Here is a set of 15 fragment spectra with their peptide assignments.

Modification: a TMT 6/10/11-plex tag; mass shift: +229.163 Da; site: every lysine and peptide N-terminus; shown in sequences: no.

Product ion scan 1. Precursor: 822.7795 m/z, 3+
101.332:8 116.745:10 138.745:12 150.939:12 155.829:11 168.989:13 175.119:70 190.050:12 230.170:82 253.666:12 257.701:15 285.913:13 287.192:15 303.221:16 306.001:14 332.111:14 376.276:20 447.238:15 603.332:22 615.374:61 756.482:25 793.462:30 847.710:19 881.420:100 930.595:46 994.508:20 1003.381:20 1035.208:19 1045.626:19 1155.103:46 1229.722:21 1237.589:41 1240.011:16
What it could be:
- TGSQYDIQDAIDKGLIDR (fairly confident)
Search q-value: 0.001
Fragment ions: 175.119 [y1], 930.595 [y6], 1045.626 [y7], 615.374 [y9 2+], 793.462 [y12 2+], 603.332 [b4], 881.420 [b6], 994.508 [b7], 1237.589 [b9], 303.221 [a1], 230.170 [intact tag]

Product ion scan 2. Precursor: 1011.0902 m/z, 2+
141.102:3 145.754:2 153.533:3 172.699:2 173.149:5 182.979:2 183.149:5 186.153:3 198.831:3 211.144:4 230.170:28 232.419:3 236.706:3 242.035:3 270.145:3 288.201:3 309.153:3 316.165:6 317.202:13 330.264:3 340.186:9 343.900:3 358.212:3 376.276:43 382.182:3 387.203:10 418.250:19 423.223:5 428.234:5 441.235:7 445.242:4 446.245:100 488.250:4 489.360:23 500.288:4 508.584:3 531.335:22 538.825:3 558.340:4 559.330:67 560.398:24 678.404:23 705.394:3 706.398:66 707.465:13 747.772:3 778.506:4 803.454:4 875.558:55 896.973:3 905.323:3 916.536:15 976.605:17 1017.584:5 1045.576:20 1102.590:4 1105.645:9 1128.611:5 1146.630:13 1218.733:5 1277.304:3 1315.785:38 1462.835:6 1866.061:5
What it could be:
- SEIFPLETPAFAIK (confident)
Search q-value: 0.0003; Organism: Canis lupus
Fragment ions: 376.276 [y1], 489.360 [y2], 560.398 [y3], 707.465 [y4], 778.506 [y5], 875.558 [y6], 976.605 [y7], 1105.645 [y8], 1218.733 [y9], 1315.785 [y10], 317.202 [b1], 446.245 [b2], 559.330 [b3], 706.398 [b4], 803.454 [b5], 916.536 [b6], 1045.576 [b7], 1146.630 [b8], 428.234 [b2-H2O], 1128.611 [b8-H2O], 418.250 [a2], 531.335 [a3], 678.404 [a4], 1017.584 [a7], 183.149 [internal PL-CO], 211.144 [internal PL], 270.145 [internal TPA], 316.165 [internal PAF], 340.186 [internal PLE], 358.212 [internal IFP], 387.203 [internal PAFA], 441.235 [internal PLET], 500.288 [internal PAFAI], 230.170 [intact tag]

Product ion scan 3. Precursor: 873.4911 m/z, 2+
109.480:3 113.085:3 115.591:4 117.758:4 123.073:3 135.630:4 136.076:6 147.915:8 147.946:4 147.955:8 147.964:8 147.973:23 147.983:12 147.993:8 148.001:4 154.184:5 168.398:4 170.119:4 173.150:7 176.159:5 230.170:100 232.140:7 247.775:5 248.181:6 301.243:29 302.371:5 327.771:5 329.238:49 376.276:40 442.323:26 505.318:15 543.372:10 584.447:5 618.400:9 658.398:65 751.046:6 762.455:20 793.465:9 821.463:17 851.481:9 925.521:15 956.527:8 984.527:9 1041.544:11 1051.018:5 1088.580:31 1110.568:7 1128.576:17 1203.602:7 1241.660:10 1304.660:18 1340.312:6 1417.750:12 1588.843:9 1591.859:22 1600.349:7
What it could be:
- VLTDYYGSLEK (confident)
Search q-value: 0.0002; Organism: Canis lupus
Fragment ions: 376.276 [y1], 505.318 [y2], 618.400 [y3], 762.455 [y5], 925.521 [y6], 1088.580 [y7], 1203.602 [y8], 1304.660 [y9], 1417.750 [y10], 329.238 [b1], 442.323 [b2], 543.372 [b3], 658.398 [b4], 821.463 [b5], 984.527 [b6], 1041.544 [b7], 1128.576 [b8], 1241.660 [b9], 1110.568 [b8-H2O], 301.243 [a1], 793.465 [a5], 956.527 [a6], 136.076 [immonium Y], 230.170 [intact tag]

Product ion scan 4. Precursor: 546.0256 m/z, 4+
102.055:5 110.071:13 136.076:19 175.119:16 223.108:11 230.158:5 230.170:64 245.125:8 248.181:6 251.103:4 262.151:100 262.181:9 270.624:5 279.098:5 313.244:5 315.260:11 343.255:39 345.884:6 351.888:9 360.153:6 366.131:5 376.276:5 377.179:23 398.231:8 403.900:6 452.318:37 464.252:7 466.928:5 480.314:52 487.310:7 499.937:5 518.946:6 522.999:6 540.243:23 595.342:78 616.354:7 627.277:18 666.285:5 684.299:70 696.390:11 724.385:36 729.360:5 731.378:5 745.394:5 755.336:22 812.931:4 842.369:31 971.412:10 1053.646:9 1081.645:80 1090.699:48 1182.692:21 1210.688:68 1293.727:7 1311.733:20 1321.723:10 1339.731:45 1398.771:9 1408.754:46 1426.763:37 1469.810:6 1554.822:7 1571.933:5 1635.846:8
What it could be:
- LHDEKEESAGSYDSR (confident)
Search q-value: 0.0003; Organism: Canis lupus
Fragment ions: 175.119 [y1], 262.151 [y2], 377.179 [y3], 540.243 [y4], 270.624 [y4 2+], 627.277 [y5], 684.299 [y6], 755.336 [y7], 842.369 [y8], 971.412 [y9], 729.360 [y11 2+], 343.255 [b1], 480.314 [b2], 595.342 [b3], 724.385 [b4], 1081.645 [b5], 1210.688 [b6], 1339.731 [b7], 1426.763 [b8], 499.937 [b9 3+], 1554.822 [b10], 518.946 [b10 3+], 245.125 [y2-NH3], 360.153 [y3-NH3], 666.285 [y6-H2O], 1321.723 [b7-H2O], 1408.754 [b8-H2O], 315.260 [a1], 452.318 [a2], 696.390 [a4], 1053.646 [a5], 1182.692 [a6], 1311.733 [a7], 1398.771 [a8], 223.108 [internal SY-CO], 251.103 [internal SY], 279.098 [internal YD], 366.131 [internal SYD], 487.310 [internal EK], 616.354 [internal EKE], 731.378 [internal DEKE], 745.394 [internal EKEE], 102.055 [immonium E], 110.071 [immonium H], 136.076 [immonium Y], 230.170 [intact tag]

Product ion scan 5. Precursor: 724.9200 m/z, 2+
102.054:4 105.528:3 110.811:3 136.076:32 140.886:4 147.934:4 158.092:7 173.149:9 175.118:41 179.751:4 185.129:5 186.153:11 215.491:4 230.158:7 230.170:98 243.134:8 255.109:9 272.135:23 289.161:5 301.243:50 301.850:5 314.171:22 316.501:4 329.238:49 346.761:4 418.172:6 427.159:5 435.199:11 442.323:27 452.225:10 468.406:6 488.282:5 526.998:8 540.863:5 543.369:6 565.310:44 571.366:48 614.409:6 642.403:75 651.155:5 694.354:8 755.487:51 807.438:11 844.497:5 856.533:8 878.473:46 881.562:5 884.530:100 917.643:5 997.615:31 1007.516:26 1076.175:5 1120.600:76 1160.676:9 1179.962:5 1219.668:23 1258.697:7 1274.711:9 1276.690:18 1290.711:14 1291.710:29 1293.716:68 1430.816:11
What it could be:
- VLEALELYNR (confident)
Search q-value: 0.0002
Fragment ions: 175.118 [y1], 289.161 [y2], 452.225 [y3], 565.310 [y4], 694.354 [y5], 807.438 [y6], 878.473 [y7], 1007.516 [y8], 1120.600 [y9], 329.238 [b1], 442.323 [b2], 571.366 [b3], 642.403 [b4], 755.487 [b5], 884.530 [b6], 997.615 [b7], 1160.676 [b8], 1274.711 [b9], 158.092 [y1-NH3], 272.135 [y2-NH3], 435.199 [y3-NH3], 301.243 [a1], 543.369 [a3], 614.409 [a4], 856.533 [a6], 185.129 [internal AL], 243.134 [internal LE], 314.171 [internal LEA], 102.054 [immonium E], 136.076 [immonium Y], 230.170 [intact tag]

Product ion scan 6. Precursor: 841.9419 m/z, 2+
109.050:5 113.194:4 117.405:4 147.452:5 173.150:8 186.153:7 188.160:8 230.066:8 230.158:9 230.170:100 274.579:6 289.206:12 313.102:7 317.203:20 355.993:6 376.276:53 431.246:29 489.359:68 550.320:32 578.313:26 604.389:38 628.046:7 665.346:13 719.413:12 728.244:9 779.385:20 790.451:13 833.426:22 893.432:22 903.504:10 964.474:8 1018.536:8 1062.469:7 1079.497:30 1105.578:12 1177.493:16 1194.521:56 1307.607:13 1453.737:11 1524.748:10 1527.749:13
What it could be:
- SNFSNNADDIK (confident)
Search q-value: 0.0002; Organism: Canis lupus
Fragment ions: 376.276 [y1], 489.359 [y2], 604.389 [y3], 719.413 [y4], 790.451 [y5], 1018.536 [y7], 1105.578 [y8], 317.203 [b1], 431.246 [b2], 578.313 [b3], 665.346 [b4], 779.385 [b5], 893.432 [b6], 964.474 [b7], 1079.497 [b8], 1194.521 [b9], 1307.607 [b10], 1062.469 [b8-NH3], 1177.493 [b9-NH3], 289.206 [a1], 550.320 [a3], 833.426 [parent-NH3 2+], 230.170 [intact tag]

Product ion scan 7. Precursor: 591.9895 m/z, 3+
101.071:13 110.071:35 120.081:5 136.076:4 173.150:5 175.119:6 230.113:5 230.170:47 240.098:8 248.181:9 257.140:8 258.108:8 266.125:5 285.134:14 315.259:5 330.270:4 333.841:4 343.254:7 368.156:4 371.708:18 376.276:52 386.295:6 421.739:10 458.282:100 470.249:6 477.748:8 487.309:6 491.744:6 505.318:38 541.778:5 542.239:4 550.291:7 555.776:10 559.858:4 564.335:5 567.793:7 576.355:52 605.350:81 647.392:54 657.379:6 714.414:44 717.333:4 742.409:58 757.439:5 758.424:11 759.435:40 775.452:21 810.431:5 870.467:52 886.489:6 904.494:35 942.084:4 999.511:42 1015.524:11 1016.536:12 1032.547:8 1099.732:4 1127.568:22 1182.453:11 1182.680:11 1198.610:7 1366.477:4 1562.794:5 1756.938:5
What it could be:
- LDFHQEQAAEK (confident)
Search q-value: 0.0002
Fragment ions: 376.276 [y1], 505.318 [y2], 576.355 [y3], 647.392 [y4], 775.452 [y5], 904.494 [y6], 1032.547 [y7], 343.254 [b1], 458.282 [b2], 605.350 [b3], 742.409 [b4], 371.708 [b4 2+], 870.467 [b5], 999.511 [b6], 1127.568 [b7], 1198.610 [b8], 487.309 [y2-H2O], 757.439 [y5-H2O], 758.424 [y5-NH3], 886.489 [y6-H2O], 1015.524 [y7-NH3], 491.744 [b6-NH3 2+], 555.776 [b7-NH3 2+], 315.259 [a1], 714.414 [a4], 230.113 [internal QE-CO], 240.098 [internal QE-H2O], 257.140 [internal FH-CO], 258.108 [internal QE], 266.125 [internal HQ], 285.134 [internal FH], 542.239 [internal FHQE], 101.071 [immonium Q], 110.071 [immonium H], 120.081 [immonium F], 230.170 [intact tag], 1016.536 [y7-NH3 iso1]

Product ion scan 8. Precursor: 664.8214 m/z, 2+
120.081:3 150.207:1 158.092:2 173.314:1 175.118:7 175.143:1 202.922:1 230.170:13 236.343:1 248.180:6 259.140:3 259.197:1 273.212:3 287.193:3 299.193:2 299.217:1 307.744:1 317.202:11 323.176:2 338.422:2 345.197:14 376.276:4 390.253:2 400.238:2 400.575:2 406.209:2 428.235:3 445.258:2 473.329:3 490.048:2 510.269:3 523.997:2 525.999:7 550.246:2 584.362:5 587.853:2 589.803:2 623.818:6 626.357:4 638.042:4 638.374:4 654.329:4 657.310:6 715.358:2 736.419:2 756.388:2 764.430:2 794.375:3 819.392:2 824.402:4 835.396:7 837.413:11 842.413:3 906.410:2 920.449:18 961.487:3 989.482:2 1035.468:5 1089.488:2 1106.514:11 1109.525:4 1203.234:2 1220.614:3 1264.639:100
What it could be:
- DM[Oxidation]PETSFTR (confident)
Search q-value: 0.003; Organism: Canis lupus
Fragment ions: 175.118 [y1], 510.269 [y4], 837.413 [y7], 345.197 [b1], 906.410 [b6], 158.092 [y1-NH3], 259.140 [y2-NH3], 406.209 [y3-NH3], 920.449 [y8-CH4SO], 428.235 [b2-CH4SO], 654.329 [b4-CH4SO], 842.413 [b6-CH4SO], 989.482 [b7-CH4SO], 1035.468 [b7-H2O], 317.202 [a1], 120.081 [immonium F], 230.170 [intact tag]

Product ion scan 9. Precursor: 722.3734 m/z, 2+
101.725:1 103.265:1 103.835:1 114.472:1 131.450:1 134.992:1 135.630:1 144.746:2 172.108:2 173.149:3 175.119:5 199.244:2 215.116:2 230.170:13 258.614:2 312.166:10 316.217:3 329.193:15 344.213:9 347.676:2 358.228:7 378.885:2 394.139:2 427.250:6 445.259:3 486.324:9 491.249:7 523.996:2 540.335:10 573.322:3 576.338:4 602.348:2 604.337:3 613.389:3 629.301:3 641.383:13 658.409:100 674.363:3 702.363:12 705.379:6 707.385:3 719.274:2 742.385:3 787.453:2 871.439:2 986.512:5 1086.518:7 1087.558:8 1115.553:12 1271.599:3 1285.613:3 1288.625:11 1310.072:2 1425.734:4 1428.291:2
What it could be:
- QSQEIGGGEPGR (confident)
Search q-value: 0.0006; Organism: Canis lupus
Fragment ions: 175.119 [y1], 329.193 [y3], 629.301 [y7], 742.385 [y8], 1086.518 [y11], 358.228 [b1], 445.259 [b2], 573.322 [b3], 702.363 [b4], 986.512 [b8], 1115.553 [b9], 215.116 [y2-NH3], 312.166 [y3-NH3], 427.250 [b2-H2O], 674.363 [a4], 1087.558 [a9], 230.170 [intact tag]

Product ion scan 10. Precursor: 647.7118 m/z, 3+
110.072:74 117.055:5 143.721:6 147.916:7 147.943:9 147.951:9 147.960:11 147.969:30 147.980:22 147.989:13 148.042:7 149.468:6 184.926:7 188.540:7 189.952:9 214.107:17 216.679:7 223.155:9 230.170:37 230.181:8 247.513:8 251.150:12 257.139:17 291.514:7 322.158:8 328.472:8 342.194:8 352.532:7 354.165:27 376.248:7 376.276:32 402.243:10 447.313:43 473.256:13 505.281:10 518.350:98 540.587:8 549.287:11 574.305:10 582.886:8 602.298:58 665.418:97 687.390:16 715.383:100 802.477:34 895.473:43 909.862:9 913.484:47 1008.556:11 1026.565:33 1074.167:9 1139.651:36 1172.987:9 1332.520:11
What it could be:
- NEELPTLLHFAAK (confident)
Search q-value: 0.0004; Organism: Canis lupus
Fragment ions: 376.276 [y1], 447.313 [y2], 518.350 [y3], 665.418 [y4], 802.477 [y5], 473.256 [b2], 602.298 [b3], 715.383 [b4], 913.484 [b6], 1026.565 [b7], 1139.651 [b8], 895.473 [b6-H2O], 1008.556 [b7-H2O], 574.305 [a3], 687.390 [a4], 223.155 [internal LH-CO], 251.150 [internal LH], 110.072 [immonium H], 230.170 [intact tag]

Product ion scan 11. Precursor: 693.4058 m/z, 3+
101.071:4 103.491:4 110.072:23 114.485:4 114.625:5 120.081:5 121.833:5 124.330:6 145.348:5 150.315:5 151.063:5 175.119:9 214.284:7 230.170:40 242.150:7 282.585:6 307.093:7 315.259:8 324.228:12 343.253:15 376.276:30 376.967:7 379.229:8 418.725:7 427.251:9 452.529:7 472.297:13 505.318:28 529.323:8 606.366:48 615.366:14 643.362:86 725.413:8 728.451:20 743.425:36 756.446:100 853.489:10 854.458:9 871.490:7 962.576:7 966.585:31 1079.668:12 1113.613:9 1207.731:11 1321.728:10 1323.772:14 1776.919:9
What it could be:
- LEGNLPILQQHTEK (confident)
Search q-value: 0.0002
Fragment ions: 376.276 [y1], 505.318 [y2], 606.366 [y3], 743.425 [y4], 871.490 [y5], 343.253 [b1], 472.297 [b2], 529.323 [b3], 643.362 [b4], 756.446 [b5], 966.585 [b7], 1079.668 [b8], 1207.731 [b9], 725.413 [y4-H2O], 854.458 [y5-NH3], 315.259 [a1], 615.366 [a4], 728.451 [a5], 242.150 [internal LQ], 324.228 [internal LPI], 101.071 [immonium Q], 110.072 [immonium H], 230.170 [intact tag]

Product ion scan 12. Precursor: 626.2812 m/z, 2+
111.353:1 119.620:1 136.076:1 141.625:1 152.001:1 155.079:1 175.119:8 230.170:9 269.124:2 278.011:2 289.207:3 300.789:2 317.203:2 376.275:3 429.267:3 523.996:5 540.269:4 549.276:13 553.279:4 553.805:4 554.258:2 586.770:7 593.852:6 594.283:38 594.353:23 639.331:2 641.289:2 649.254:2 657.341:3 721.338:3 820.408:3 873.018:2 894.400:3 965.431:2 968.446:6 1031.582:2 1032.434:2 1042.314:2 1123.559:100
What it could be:
- SM[Oxidation]M[Oxidation]SSYER (fairly confident)
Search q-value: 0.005; Organism: Canis lupus
Fragment ions: 175.119 [y1], 554.258 [y4], 641.289 [y5], 317.203 [b1], 721.338 [b5-CH4SO], 289.207 [a1], 594.283 [parent-CH4SO 2+], 136.076 [immonium Y], 230.170 [intact tag]

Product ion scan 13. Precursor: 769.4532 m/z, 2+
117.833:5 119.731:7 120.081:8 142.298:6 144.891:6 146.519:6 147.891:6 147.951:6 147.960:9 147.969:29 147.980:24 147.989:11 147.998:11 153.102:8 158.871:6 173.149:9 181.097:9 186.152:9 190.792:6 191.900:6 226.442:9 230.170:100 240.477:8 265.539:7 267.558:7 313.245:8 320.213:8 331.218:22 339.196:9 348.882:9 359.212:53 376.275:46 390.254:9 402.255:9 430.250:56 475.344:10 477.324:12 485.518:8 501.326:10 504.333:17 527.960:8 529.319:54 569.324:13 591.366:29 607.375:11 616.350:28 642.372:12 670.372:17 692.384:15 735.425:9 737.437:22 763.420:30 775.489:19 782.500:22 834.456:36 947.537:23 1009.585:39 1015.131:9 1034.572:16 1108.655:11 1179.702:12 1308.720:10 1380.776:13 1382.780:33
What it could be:
- EAVSFALSQK (confident)
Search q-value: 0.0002
Fragment ions: 376.275 [y1], 504.333 [y2], 591.366 [y3], 775.489 [y5], 1009.585 [y7], 1108.655 [y8], 1179.702 [y9], 359.212 [b1], 430.250 [b2], 529.319 [b3], 616.350 [b4], 763.420 [b5], 834.456 [b6], 947.537 [b7], 1034.572 [b8], 331.218 [a1], 402.255 [a2], 501.326 [a3], 735.425 [a5], 120.081 [immonium F], 230.170 [intact tag]

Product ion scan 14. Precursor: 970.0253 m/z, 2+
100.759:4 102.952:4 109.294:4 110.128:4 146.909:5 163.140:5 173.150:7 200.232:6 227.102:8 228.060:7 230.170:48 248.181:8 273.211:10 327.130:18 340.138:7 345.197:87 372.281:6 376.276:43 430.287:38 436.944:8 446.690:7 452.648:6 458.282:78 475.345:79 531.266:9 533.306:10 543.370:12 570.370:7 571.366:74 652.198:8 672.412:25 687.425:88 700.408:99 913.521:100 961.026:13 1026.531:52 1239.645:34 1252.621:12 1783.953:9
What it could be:
- DILEPNDPEPDVK (confident)
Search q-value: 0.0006; Organism: Canis lupus
Fragment ions: 376.276 [y1], 475.345 [y2], 687.425 [y4], 913.521 [y6], 1239.645 [y9], 345.197 [b1], 458.282 [b2], 571.366 [b3], 700.408 [b4], 1026.531 [b7], 1252.621 [b9], 430.287 [a2], 543.370 [a3], 672.412 [a4], 961.026 [parent-H2O 2+], 227.102 [internal EP], 327.130 [internal PND], 230.170 [intact tag]

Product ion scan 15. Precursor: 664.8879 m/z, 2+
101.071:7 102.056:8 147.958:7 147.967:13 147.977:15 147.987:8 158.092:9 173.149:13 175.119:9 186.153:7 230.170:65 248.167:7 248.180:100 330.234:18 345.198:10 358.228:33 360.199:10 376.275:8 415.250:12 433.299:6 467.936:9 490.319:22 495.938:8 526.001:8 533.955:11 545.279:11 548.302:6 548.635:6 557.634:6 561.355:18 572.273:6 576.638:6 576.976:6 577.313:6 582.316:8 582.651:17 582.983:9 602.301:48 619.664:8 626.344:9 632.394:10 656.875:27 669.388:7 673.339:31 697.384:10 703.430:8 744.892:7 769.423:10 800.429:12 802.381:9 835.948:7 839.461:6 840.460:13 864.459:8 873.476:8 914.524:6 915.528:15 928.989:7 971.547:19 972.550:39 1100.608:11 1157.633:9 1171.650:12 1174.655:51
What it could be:
- QGPNAAAGGK (confident)
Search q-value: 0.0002
Fragment ions: 376.275 [y1], 433.299 [y2], 490.319 [y3], 561.355 [y4], 632.394 [y5], 703.430 [y6], 914.524 [y8], 971.547 [y9], 358.228 [b1], 415.250 [b2], 626.344 [b4], 697.384 [b5], 839.461 [b7], 330.234 [a1], 669.388 [a5], 101.071 [immonium Q], 230.170 [intact tag]

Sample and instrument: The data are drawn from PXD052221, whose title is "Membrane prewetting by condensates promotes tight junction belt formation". Material from Canis lupus familiaris was analysed. Protein cleavage by trypsin. Spectra were acquired on Orbitrap Fusion Lumos.